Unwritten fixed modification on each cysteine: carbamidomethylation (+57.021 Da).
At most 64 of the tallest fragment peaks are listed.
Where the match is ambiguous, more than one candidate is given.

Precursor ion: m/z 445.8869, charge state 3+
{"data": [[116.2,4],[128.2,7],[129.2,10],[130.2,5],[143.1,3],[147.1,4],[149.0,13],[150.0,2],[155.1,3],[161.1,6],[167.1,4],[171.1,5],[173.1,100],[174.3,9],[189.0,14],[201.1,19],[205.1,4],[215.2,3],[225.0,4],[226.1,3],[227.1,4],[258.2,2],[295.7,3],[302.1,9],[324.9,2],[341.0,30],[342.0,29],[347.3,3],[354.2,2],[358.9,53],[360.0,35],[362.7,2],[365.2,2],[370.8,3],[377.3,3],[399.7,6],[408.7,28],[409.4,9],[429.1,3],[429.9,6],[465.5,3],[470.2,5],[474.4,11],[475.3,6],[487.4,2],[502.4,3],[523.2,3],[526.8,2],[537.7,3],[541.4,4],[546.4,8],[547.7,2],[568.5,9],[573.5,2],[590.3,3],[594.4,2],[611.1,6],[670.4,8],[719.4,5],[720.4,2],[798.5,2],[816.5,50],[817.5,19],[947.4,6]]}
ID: TVSTMPEDKAEK (0.99)
Elemental formula: C55H94N14O22S
Theoretical neutral mass: 1334.6388 Da
Precursor mass error: +0.1 ppm
Explained intensity: 44%
Measured neutral mass: 1334.639 Da
Fragment matches:
173.1 a2
816.5 y7
408.7 y7^2+
817.5 y7 M+1
201.1 b2
474.4 y8^2+
129.2 y1-H2O
568.5 y10^2+
947.4 y8
719.4 y6
147.1 y1
347.3 y3
590.3 y5
502.4 b5-H2O
720.4 y6 M+1
258.2 y2-H2O

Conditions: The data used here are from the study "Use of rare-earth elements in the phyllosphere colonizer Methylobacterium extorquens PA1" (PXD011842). organism=Methylorubrum extorquens PA1. Digestion enzyme: trypsin. Run on Orbitrap Fusion, fragmented with HCD. Fragments were measured at unit resolution, so match them within 0.5 m/z.